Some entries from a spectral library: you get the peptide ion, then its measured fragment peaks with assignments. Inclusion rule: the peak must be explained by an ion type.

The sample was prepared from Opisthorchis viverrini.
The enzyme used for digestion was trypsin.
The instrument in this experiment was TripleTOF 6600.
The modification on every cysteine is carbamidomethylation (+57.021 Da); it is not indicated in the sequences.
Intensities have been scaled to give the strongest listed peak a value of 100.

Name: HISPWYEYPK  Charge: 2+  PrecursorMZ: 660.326
244.164 55 y2
251.153 100 b2
651.315 26 precursor-H2O^2+
913.416 57 b7
982.481 44 y7
1069.494 82 y8
1182.591 17 y9
Probability: 99%